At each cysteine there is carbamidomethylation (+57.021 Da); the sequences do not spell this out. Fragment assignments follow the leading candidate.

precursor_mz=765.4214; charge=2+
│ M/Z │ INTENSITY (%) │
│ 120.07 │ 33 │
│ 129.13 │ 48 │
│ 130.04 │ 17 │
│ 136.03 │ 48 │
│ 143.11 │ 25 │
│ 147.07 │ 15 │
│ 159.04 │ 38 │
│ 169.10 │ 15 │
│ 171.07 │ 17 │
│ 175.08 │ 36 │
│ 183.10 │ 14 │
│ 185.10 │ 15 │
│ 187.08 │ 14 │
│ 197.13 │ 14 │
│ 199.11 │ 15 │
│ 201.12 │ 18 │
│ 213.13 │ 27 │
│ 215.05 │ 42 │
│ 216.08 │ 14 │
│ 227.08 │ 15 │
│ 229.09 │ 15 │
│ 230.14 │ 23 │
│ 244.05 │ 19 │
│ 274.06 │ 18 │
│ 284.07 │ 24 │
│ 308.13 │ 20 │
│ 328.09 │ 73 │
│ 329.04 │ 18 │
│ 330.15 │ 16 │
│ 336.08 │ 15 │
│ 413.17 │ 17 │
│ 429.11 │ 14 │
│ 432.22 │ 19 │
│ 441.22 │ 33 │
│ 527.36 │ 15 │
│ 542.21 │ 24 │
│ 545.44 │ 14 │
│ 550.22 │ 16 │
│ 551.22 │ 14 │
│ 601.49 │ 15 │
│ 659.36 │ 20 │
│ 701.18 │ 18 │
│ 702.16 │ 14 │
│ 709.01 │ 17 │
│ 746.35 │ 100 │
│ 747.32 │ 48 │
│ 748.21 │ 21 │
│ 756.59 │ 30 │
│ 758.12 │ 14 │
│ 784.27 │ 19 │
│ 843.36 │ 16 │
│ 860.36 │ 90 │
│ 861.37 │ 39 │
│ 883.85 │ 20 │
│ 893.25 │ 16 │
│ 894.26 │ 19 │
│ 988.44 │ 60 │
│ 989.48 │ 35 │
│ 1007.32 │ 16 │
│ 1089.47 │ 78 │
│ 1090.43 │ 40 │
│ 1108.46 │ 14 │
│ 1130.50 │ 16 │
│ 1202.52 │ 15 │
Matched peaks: y1 +R at 175.08, y4 +FVE at 550.22, y6 +PV at 746.35, y7 +N at 860.36, y8 +K at 988.44, y9 +T at 1089.47, y9^2 at 545.44, y10 +L at 1202.52, y11^2 +D at 659.36, y12^2 +V at 709.01, b2 +(+42.01)-AV at 213.13, b3 +D at 328.09, b4 +L at 441.22, b5 +T at 542.21, b7 +KN at 784.27, y7-NH3 at 843.36, a2 at 185.10, a4 at 413.17, p-H2O^2 at 756.59, immonium F at 120.07, y6 13C at 747.32, y7 13C at 861.37, y8 13C at 989.48, y9 13C at 1090.43
Proposed peptides:
1) (+42.01)-AVDLTKNPVFVER: confident, 99%
Mods: acetylation on the N-terminus; Formula: C69H112N18O21; Calculated monoisotopic mass: 1528.8249 Da; Backbone bonds with an ion: 9 of 12; Protein's organism: Exaiptasia diaphana

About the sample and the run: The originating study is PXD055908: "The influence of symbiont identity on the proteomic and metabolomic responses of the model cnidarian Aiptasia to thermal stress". Taxon: Exaiptasia diaphana. Sample conditions: material: host tissue fraction (symbionts removed). Digestion of the proteins employed trypsin. MS instrument: Orbitrap Fusion Lumos | fragmentation: HCD. MS2 resolution: low (0.5 m/z tolerance).